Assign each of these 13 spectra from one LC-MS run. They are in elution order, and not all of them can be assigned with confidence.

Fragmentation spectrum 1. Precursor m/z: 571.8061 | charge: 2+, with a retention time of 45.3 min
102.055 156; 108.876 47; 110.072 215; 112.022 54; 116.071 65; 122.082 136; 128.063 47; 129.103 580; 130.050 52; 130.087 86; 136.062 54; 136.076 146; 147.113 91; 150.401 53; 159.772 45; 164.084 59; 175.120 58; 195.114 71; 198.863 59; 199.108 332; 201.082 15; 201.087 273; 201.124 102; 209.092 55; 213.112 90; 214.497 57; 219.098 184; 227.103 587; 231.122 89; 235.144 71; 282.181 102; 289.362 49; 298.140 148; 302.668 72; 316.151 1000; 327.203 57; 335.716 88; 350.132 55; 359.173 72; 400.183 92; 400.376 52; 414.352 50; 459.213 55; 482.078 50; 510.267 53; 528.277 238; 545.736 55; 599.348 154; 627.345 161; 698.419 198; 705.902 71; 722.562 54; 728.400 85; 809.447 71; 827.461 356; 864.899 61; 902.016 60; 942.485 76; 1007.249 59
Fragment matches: 219.098 [y2+], 316.151 [y3+], 942.485 [y9+], 201.124 [b2+], 599.348 [b6+], 698.419 [b7+], 827.461 [b8+], 201.087 [y2-H2O+], 298.140 [y3-H2O+], 282.181 [b3-H2O+], 809.447 [b8-H2O+], 400.183 [int GNVE], 102.055 [imm. E]
Ranked matches: {"VTVKGNVEPEA": 0.99}
Mods: none
Formula: C49H83N13O18
Theoretical neutral mass: 1141.5979 Da
Precursor mass error: -0.2 ppm
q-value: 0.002
Specificity: one end was not made by the enzyme

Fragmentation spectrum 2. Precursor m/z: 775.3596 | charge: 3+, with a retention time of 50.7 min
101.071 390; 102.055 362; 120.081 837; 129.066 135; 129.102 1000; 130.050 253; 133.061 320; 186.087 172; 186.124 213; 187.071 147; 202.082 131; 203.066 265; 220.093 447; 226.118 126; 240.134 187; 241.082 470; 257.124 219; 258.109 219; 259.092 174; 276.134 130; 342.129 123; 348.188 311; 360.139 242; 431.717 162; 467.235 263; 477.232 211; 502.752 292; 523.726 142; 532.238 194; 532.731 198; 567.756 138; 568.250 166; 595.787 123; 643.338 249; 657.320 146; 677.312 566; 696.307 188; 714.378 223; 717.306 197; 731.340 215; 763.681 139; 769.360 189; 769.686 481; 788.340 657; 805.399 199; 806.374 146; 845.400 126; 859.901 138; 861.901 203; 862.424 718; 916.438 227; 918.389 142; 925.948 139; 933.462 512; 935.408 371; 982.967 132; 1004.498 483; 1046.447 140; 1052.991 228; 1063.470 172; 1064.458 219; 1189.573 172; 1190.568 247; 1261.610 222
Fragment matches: 259.092 [b2+], 129.102 [y1-H2O+], 717.306 [y6-H2O+], 241.082 [b2-H2O+], 102.055 [a1+], 101.071 [imm. Q]
Ranked matches: {"EESVEVKSQETVQDENTEDK via the M+1 peak": 0.50, "EEPSASDPGDPEADKFYDLIK via the M+1 peak": 0.10, "none of these": 0.40}
The fragments do not clearly separate these candidates.

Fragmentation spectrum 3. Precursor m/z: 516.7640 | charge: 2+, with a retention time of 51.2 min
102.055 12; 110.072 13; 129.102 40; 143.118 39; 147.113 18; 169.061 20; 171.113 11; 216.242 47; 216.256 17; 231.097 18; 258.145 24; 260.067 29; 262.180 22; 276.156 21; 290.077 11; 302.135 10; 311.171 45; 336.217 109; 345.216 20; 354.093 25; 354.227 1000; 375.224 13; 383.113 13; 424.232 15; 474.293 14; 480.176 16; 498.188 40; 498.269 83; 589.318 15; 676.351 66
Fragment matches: 147.113 [y1+], 276.156 [y2+], 375.224 [y3+], 474.293 [y4+], 589.318 [y5+], 676.351 [y6+], 129.102 [y1-H2O+], 258.145 [y2-H2O+], 169.061 [b2-H2O+], 102.055 [a1+]
Ranked matches: {"EGGISDVVEK": 0.90}
Mods: none
Formula: C43H73N11O18
Theoretical neutral mass: 1031.5135 Da
Precursor mass error: -0.1 ppm
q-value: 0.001
Specificity: one end was not made by the enzyme

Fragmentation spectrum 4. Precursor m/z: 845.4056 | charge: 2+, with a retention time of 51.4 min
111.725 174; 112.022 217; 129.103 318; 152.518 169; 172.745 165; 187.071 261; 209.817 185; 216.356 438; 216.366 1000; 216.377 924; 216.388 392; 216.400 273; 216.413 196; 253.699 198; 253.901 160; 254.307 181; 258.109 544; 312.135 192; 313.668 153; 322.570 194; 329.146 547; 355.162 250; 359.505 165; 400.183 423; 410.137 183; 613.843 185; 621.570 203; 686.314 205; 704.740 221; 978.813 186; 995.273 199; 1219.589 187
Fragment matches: 1219.589 [y13+], 187.071 [b2+], 258.109 [b3+], 329.146 [b4+], 400.183 [b5+], 686.314 [b9+]
Ranked matches: {"DAAAAAGASAQQAGKSISD": 0.85, "none of these": 0.15}
Mods: none
Formula: C67H112N22O29
Theoretical neutral mass: 1688.7966 Da
Precursor mass error: +0.1 ppm
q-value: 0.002
Specificity: one end was not made by the enzyme

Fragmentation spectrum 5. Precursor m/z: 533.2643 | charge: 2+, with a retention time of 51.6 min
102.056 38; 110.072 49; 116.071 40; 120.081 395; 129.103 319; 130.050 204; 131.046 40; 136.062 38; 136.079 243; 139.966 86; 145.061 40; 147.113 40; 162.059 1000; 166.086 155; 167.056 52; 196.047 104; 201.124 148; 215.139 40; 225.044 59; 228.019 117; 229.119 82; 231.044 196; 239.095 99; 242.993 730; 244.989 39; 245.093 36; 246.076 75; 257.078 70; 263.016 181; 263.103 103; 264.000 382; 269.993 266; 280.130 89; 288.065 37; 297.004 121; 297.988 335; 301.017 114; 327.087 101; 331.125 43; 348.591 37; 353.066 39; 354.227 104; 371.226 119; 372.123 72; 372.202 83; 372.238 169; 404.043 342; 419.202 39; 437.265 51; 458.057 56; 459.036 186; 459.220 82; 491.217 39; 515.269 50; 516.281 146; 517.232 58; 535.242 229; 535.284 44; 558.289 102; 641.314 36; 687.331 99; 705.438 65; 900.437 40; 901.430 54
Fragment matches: 166.086 [y1+], 280.130 [y2+], 229.119 [b2+], 558.289 [b6+], 687.331 [b7+], 900.437 [b9+], 263.103 [y2-NH3+], 491.217 [y4-NH3+], 201.124 [a2+], 102.056 [imm. E], 120.081 [imm. F]
Ranked matches: {"VEKSGGEVNF": 0.75, "none of these": 0.25}

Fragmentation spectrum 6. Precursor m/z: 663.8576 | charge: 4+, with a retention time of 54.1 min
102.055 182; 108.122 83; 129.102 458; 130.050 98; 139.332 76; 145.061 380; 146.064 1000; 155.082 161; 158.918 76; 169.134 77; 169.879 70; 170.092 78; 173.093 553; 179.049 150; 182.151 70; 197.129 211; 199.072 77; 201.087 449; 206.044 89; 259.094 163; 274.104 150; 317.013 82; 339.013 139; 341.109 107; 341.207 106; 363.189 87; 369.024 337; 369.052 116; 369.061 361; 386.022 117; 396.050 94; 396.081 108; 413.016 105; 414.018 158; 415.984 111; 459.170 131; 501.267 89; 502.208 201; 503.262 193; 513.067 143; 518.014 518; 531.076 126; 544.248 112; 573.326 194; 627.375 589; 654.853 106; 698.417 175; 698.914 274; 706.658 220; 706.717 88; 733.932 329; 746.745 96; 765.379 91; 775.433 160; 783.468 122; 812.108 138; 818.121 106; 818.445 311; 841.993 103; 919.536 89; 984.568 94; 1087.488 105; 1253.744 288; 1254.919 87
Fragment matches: 363.189 [y3+], 573.326 [y5+], 1253.744 [y11+], 627.375 [y11++], 698.417 [y13++], 733.932 [y14++], 783.468 [y15++], 818.121 [y23+++], 201.087 [b2+], 459.170 [b4+], 1087.488 [b10+], 544.248 [b10++], 129.102 [y1-H2O+], 173.093 [a2+], 274.104 [int SAD], 102.055 [imm. E], 698.914 [y13++ isotope]
Ranked matches: {"AQ(+0.98)EEVQKSADVAAAPVVKEKPITDK": 0.90}
Mods: deamidation on Q2
Formula: C115H194N30O41
Theoretical neutral mass: 2651.4018 Da
Precursor mass error: -0.2 ppm
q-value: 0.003

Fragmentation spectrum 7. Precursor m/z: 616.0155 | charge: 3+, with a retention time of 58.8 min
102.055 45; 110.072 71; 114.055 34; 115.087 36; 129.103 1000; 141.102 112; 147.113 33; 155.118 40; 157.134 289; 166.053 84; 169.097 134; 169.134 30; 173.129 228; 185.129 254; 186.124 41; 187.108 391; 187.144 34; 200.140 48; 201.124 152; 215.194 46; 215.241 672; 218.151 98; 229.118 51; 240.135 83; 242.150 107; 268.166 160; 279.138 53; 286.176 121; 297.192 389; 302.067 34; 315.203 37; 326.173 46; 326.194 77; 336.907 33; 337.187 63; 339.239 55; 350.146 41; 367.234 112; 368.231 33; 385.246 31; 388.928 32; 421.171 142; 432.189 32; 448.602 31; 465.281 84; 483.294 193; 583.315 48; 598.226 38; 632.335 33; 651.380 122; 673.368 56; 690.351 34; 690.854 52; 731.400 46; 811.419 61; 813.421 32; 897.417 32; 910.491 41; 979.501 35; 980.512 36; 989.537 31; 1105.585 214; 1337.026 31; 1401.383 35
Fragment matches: 187.108 [y2+], 315.203 [y3+], 483.294 [y5+], 242.150 [y5++], 651.380 [y7+], 326.194 [y7++], 1105.585 [y11+], 731.400 [y14++], 185.129 [b2+], 286.176 [b3+], 385.246 [b4+], 169.097 [y2-H2O+], 297.192 [y3-H2O+], 368.231 [y4-H2O+], 268.166 [b3-H2O+], 367.234 [b4-H2O+], 673.368 [b13-H2O++], 157.134 [a2+], 240.135 [int APA], 326.173 [int PVE], 337.187 [int PAPA], 465.281 [int PAPAK], 102.055 [imm. E]
Ranked matches: {"ALTVVEKPVEEPAPAKPA": 0.90}
Mods: none
Formula: C84H140N20O26
Theoretical neutral mass: 1845.0248 Da
Precursor mass error: -0.1 ppm
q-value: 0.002
Specificity: one end was not made by the enzyme

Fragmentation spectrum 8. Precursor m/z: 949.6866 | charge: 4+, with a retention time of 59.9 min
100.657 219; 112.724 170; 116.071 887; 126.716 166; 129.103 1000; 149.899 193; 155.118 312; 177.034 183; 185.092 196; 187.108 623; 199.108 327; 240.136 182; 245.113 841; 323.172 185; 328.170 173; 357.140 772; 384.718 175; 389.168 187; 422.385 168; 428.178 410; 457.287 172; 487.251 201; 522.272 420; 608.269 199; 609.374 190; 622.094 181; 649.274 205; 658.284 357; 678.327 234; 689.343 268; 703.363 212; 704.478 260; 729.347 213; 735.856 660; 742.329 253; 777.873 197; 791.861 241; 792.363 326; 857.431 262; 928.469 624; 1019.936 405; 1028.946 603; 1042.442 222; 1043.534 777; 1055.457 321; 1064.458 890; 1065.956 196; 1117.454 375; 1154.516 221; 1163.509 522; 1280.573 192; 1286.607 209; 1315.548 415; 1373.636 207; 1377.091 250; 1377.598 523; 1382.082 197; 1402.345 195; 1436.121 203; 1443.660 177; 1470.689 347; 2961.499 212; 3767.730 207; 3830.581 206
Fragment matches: none
Ranked matches: none found

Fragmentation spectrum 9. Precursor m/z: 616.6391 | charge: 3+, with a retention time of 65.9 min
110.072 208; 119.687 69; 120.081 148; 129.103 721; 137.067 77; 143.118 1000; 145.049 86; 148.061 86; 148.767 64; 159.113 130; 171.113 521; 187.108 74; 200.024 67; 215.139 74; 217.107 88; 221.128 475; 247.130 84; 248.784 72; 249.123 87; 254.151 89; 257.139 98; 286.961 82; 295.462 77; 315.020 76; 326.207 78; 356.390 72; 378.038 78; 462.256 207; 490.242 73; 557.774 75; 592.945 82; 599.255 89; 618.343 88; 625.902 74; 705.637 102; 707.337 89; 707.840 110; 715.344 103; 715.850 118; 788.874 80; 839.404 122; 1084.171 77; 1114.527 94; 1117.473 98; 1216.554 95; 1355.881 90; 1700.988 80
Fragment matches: 148.061 [y1+], 247.130 [y2+], 462.256 [y4+], 618.343 [y6+], 1114.527 [y10+], 557.774 [y10++], 715.344 [y13++], 788.874 [y14++], 839.404 [y15++], 171.113 [b2+], 254.151 [b3-H2O+], 143.118 [a2+], 159.113 [int SV-CO], 187.108 [int SV], 221.128 [int TF-CO], 249.123 [int TF], 110.072 [imm. H], 120.081 [imm. F], 715.850 [y13++ isotope]
Ranked matches: {"AVTFSDLHTEEGVKSVE": 0.99}
Mods: none
Formula: C80H126N20O30
Theoretical neutral mass: 1846.8949 Da
Precursor mass error: +0.3 ppm
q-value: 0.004
Specificity: one end was not made by the enzyme

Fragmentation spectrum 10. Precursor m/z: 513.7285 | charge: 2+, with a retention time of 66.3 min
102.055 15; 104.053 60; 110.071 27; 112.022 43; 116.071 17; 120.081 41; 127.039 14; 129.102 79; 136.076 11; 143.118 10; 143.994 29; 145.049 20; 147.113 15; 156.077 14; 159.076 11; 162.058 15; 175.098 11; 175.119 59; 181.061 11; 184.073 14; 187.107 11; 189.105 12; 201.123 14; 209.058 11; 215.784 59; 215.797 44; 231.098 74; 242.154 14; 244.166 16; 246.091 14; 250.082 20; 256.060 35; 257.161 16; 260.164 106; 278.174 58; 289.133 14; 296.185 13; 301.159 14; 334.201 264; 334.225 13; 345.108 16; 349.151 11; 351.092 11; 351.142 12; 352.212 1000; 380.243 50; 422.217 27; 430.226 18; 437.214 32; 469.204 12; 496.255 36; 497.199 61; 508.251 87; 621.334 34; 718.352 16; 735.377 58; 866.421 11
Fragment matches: 175.119 [y1+], 437.214 [y3+], 508.251 [y4+], 621.334 [y5+], 735.377 [y6+], 866.421 [y7+], 718.352 [y6-NH3+], 104.053 [imm. M], 120.081 [imm. F]
Ranked matches: {"CGMNLAFDR": 0.90}

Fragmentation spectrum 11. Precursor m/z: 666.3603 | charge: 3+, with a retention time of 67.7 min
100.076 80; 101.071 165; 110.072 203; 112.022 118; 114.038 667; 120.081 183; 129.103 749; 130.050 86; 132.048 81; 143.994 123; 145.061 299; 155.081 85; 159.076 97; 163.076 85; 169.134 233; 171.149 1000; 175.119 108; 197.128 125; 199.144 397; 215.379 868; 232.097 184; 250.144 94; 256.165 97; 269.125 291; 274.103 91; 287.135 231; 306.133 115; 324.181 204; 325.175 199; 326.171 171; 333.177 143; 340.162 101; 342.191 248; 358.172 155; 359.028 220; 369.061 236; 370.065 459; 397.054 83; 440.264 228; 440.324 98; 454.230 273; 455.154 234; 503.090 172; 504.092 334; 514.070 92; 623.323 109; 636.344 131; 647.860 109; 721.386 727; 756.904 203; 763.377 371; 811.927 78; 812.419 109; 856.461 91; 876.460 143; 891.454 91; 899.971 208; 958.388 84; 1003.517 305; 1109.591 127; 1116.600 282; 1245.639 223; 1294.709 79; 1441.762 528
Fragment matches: 333.177 [y3+], 1003.517 [y10+], 1116.600 [y11+], 1245.639 [y12+], 623.323 [y12++], 1441.762 [y14+], 721.386 [y14++], 756.904 [y15++], 899.971 [y18++], 199.144 [b2+], 256.165 [b3+], 130.050 [y1-H2O+], 811.927 [y16-H2O++], 812.419 [y16-NH3++], 891.454 [y18-NH3++], 171.149 [a2+], 269.125 [int GTQ-H2O], 287.135 [int GTQ], 326.171 [int PVQ(+0.98)], 358.172 [int GTQA], 101.071 [imm. Q]
Ranked matches: {"VVGTQAPVQ(+0.98)LGSLRAADGKE": 0.90}
Mods: deamidation on Q9
Formula: C85H145N25O30
Theoretical neutral mass: 1996.0589 Da
Precursor mass error: +0.1 ppm
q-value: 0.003

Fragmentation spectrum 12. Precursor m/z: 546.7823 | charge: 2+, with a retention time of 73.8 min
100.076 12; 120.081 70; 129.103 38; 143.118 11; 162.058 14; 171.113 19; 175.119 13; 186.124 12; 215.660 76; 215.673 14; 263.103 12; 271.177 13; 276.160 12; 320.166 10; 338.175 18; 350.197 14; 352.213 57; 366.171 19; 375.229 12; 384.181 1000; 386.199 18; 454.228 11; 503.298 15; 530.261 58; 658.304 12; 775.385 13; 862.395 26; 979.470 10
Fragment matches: 775.385 [y7+], 979.470 [y9+], 171.113 [b2+], 862.395 [b8+], 100.076 [y1-H2O+], 143.118 [a2+], 120.081 [imm. F]
Ranked matches: {"LGFDEGKDIV": 0.85, "none of these": 0.15}
Mods: none
Formula: C49H77N11O17
Theoretical neutral mass: 1091.5499 Da
Precursor mass error: +0.1 ppm
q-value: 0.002
Specificity: one end was not made by the enzyme

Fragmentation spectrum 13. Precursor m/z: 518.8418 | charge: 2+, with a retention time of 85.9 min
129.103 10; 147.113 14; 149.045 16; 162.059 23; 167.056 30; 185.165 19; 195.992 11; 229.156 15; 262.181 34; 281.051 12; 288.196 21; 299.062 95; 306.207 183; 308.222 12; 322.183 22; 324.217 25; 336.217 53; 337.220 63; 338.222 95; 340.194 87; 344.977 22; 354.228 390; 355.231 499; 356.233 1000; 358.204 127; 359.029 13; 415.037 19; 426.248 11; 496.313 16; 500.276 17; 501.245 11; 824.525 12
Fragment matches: 229.156 [y2+], 496.313 [y5+], 824.525 [y8+], 262.181 [b5-H2O++], 185.165 [a2+]
Ranked matches: {"VLSKIPLGPL": 0.55, "none of these": 0.45}

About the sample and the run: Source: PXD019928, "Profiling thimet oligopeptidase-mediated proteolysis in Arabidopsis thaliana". organism=Arabidopsis thaliana. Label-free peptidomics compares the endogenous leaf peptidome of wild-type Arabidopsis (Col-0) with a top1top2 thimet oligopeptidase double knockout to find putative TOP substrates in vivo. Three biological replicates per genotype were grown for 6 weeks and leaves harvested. Leaves ground in liquid N2, extracted with 10% TCA in acetone; peptides isolated by SCX SPE, desalted on C18; nanoLC on HSS T3 C18, 5-40% acetonitrile gradient; Q Exactive HF-X positive mode, top-20 DDA HCD. The sample: strain: Col-0; material: leaf (rosette); genotype: wild type; time: 6 weeks; extract: TCA/acetone extract, SCX peptide enrichment. Digestion protease: trypsin. Spectrometer: Q Exactive HF-X.